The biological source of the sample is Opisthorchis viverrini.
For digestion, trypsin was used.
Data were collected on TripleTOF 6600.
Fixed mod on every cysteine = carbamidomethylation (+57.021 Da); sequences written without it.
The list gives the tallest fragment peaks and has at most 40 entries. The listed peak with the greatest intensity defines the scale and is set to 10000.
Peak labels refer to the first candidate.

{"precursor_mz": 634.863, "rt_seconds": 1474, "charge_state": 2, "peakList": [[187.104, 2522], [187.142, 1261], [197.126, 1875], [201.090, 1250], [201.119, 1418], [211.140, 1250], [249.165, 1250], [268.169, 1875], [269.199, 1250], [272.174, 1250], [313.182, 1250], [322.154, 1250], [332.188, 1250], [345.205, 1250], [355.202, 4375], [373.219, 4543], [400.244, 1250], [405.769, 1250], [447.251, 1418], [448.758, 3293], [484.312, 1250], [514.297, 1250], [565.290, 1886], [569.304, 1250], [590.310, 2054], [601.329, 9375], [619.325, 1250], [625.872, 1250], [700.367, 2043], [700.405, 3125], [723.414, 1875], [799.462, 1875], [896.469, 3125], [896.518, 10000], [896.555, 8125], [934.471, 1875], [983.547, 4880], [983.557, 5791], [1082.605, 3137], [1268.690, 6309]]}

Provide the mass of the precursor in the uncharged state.
First m/z − 1.00728, then × 2: 1267.711 Da.

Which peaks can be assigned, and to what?
272.174: y2 | 514.297: y4 | 601.329: y5 | 700.405: y6 | 799.462: y7 | 400.244: y7^2+ | 896.518: y8 | 448.758: y8^2+ | 983.547: y9 | 1082.605: y10 | 187.104: b2 | 373.219: b4 | 268.169: b3-18 | 355.202: b4-18 | 625.872: prec-18^2+ | 197.126: internal-PV | 201.119: internal-SI

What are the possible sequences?
VSVSPVVSIEPR - confident, 99%

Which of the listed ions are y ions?
y2, y4, y5, y6, y7, y8, y9 and y10.